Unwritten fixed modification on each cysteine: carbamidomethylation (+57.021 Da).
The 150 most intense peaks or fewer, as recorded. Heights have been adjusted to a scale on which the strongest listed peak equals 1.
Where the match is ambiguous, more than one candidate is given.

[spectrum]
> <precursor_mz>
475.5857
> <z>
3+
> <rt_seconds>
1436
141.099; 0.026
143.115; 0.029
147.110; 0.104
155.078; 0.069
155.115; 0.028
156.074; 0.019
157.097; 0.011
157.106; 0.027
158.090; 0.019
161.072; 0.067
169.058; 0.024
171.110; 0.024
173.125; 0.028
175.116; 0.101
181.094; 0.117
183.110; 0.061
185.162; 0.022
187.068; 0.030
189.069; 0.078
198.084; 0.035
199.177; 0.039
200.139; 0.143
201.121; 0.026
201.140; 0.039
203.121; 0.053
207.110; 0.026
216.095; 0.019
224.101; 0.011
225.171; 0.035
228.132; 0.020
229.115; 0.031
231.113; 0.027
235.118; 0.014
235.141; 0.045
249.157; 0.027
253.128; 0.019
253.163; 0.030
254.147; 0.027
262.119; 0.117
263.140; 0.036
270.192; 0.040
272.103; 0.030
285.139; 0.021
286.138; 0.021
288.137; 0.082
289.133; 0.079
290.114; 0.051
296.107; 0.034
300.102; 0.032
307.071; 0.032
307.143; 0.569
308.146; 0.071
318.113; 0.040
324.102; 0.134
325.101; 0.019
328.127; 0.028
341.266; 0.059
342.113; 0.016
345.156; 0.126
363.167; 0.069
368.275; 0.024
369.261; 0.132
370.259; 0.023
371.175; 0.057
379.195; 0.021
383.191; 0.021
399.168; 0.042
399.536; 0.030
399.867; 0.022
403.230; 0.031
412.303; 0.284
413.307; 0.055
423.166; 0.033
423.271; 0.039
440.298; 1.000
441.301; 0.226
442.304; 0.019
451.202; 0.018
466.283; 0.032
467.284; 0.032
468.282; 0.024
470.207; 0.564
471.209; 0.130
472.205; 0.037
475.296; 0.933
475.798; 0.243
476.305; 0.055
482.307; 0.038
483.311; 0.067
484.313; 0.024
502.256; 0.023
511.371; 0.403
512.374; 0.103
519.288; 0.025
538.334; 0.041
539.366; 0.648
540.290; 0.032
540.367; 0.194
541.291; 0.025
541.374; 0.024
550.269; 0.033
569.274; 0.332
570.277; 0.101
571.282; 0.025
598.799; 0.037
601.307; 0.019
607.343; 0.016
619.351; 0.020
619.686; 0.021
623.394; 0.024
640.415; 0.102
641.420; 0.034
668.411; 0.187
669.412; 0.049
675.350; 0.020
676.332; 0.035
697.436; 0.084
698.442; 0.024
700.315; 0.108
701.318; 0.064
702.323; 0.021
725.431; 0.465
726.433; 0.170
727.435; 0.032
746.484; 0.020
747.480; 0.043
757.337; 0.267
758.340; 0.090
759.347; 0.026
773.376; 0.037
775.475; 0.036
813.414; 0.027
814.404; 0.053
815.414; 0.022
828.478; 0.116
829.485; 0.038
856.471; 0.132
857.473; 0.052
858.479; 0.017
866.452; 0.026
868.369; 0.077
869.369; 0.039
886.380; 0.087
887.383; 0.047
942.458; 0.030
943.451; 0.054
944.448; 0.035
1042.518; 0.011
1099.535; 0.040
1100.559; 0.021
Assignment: RLVAVEGMVYCK
Chance of being right: 99%
Calculated monoisotopic mass: 1423.7316 Da
Explained intensity: 64%
Backbone bonds with an ion: 9 of 11
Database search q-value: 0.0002
Precursor neutral mass: 1423.735 Da
Residues whose order the peaks leave open: R1-L2, C11-K12
Fragment assignments:
189.07,internal-GM
253.16,b2-NH3
263.14,internal-VY
270.19,b2
285.14,y4++
286.14,internal-VEG
288.14,internal-GMV
289.13,y2-H2O
290.11,y2-NH3
296.11,internal-YC-CO
300.10,internal-EGM-H2O
307.14,y2
308.15,y2 iso1
318.11,internal-EGM
324.10,internal-YC
325.10,internal-YC iso1
341.27,a3
369.26,b3
412.30,a4
413.31,a4 iso1
423.27,b4-NH3
440.30,b4
441.30,b4 iso1
442.30,b4 iso2
451.20,internal-GMVY
470.21,y3
471.21,y3 iso1
511.37,a5
512.37,a5 iso1
539.37,b5
540.37,b5 iso1
541.37,b5 iso2
569.27,y4
570.28,y4 iso1
571.28,y4 iso2
640.42,a6
641.42,a6 iso1
668.41,b6
669.41,b6 iso1
697.44,a7
698.44,a7 iso1
700.32,y5
701.32,y5 iso1
702.32,y5 iso2
725.43,b7
726.43,b7 iso1
727.44,b7 iso2
757.34,y6
758.34,y6 iso1
759.35,y6 iso2
828.48,a8
829.49,a8 iso1
856.47,b8
857.47,b8 iso1
858.48,b8 iso2
868.37,y7-H2O
869.37,y7-H2O iso1
886.38,y7
887.38,y7 iso1

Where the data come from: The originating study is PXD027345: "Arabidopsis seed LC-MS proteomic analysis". The analysed material came from Arabidopsis thaliana. The protease used was trypsin. Run on Q Exactive HF, fragmented with HCD.